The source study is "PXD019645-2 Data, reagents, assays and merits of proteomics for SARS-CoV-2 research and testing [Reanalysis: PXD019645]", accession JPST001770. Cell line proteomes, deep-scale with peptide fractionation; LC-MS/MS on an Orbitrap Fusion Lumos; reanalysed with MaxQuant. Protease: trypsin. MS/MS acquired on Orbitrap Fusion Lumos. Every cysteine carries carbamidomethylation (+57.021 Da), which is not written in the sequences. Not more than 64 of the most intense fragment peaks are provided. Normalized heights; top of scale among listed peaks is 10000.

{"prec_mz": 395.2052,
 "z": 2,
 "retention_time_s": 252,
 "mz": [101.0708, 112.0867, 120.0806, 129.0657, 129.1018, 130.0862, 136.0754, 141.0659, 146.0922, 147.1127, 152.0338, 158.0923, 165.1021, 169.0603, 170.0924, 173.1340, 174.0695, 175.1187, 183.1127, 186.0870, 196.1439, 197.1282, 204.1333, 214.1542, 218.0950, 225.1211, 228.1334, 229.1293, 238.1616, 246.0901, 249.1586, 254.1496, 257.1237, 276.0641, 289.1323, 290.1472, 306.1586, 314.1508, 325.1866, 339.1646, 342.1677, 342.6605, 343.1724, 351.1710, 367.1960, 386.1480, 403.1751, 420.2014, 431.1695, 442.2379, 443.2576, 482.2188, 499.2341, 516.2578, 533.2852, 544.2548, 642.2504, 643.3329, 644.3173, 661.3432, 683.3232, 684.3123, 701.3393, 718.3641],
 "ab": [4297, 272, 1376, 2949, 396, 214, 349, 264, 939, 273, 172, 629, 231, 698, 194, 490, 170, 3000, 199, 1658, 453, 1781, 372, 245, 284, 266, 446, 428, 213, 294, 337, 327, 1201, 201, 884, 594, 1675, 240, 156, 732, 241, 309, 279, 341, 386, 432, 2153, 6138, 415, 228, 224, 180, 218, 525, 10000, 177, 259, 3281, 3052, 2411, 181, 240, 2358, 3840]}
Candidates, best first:
#1 AGQLNMR | 99%
Chemical formula: C31H56N12O10S
Share of listed intensity explained: 72%
Bond coverage: 6 of 6
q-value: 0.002
Neutral mass: 788.396 Da
Residues the ladder does not order: none
Explained peaks: y1 +R (175.1187), y2 +M (306.1586), y3 +N (420.2014), y4 +L (533.2852), y5 +Q (661.3432), y6 +G (718.3641), b2 +AG (129.0657), b3 +Q (257.1237), y1-17 (158.0923), y2-17 (289.1323), y3-17 (403.1751), y4-17 (516.2578), y5-17 (644.3173), y6-17 (701.3393), y6-17^2+ (351.1710), a2 (101.0708), a3 (229.1293), internal GQ (186.0870), internal NM-28 (218.0950), internal LN (228.1334), internal NM (246.0901), imm. R-17 (112.0867)